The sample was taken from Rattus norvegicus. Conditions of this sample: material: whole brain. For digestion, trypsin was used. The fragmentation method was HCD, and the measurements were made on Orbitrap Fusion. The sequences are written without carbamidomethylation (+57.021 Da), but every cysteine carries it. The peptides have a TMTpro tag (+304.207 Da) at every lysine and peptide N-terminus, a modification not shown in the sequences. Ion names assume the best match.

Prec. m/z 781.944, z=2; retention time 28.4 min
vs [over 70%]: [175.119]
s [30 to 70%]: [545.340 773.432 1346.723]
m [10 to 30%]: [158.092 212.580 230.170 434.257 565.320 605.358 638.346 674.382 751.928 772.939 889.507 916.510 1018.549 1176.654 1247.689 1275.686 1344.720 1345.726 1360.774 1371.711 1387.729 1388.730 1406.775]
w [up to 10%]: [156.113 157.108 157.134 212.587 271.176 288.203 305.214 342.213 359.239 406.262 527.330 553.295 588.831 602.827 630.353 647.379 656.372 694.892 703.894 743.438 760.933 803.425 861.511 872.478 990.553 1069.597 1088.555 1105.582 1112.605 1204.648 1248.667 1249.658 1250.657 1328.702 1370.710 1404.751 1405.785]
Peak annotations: y1 (175.12), y2 (288.20), y3 (359.24), y5 (545.34), y6 (674.38), y7 (803.43), y8 (916.51), y10^2+ (565.32), b1 (434.26), b3 (647.38), b5 (889.51), b6 (1018.55), b7 (1105.58), b7^2+ (553.30), b8 (1204.65), b8^2+ (602.83), b9 (1275.69), b9^2+ (638.35), b10^2+ (694.89), y1-18 (157.11), y1-17 (158.09), y2-17 (271.18), y3-17 (342.21), y5-18 (527.33), y6-18 (656.37), y10-17 (1112.61), b3-17 (630.35), b4-17 (743.44), b5-17 (872.48), b7-17 (1088.56), a1 (406.26), a5 (861.51), a6 (990.55), a8 (1176.65), a9 (1247.69), precursor-18^2+ (772.94), precursor-17^2+ (773.43), intact tag (305.21)
Suggested sequence: EGRLEESVALR (prob. 0.99)
Chemical formula: C60[13C]7H116N18[15N]2O22
Theoretical neutral mass: 1561.8749 Da
Matched intensity: 63%
Protein match: Protein phosphatase 3 catalytic subunit alpha (Ppp3ca, P63329)
Organism: Rattus norvegicus